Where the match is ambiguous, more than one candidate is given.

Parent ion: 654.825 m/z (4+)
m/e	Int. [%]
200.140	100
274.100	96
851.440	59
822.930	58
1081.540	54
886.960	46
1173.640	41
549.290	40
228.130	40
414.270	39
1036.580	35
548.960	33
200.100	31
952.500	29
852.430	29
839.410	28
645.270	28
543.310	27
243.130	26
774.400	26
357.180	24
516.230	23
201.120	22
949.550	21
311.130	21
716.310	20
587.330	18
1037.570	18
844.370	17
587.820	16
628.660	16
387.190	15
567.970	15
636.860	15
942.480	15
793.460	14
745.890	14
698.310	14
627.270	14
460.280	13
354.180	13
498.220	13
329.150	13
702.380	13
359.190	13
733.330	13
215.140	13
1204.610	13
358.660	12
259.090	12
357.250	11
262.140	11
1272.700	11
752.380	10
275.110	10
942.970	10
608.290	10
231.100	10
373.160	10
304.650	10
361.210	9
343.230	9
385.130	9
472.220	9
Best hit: TGDLEEAQAGPGSMVHSGVHIEGPLK (prob. 0.99)
Modified residues: none | Chemical formula: C111H178N32O39S | Calculated monoisotopic mass: 2615.2650 Da | Share of listed intensity explained: 56% | Bond coverage: 19 of 25 | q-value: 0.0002 | Observed mass: 2615.271 Da | Stretches of unproven order: T1-D3, G18-V19, H20-I21, P24-K26
Peaks accounted for: 357.250 is y3+ | 414.270 is y4+ | 543.310 is y5+ | 793.460 is y7+ | 949.550 is y9+ | 1036.580 is y10+ | 1173.640 is y11+ | 587.330 is y11++ | 1272.700 is y12+ | 636.860 is y12++ | 702.380 is y13++ | 745.890 is y14++ | 774.400 is y15++ | 822.930 is y16++ | 548.960 is y16+++ | 851.440 is y17++ | 567.970 is y17+++ | 886.960 is y18++ | 274.100 is b3+ | 387.190 is b4+ | 516.230 is b5+ | 645.270 is b6+ | 716.310 is b7+ | 844.370 is b8+ | 942.480 is y19-NH3++ | 498.220 is b5-H2O+ | 627.270 is b6-H2O+ | 698.310 is b7-H2O+ | 359.190 is a4+ | 354.180 is int(QAGP) | 472.220 is int(PGSMV) | 549.290 is y16+++ 13C

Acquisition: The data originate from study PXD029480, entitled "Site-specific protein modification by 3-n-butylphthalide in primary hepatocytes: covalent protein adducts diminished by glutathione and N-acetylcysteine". The sample was prepared from Rattus norvegicus. Digested with trypsin. The mass spectrometer was Q Exactive HF-X.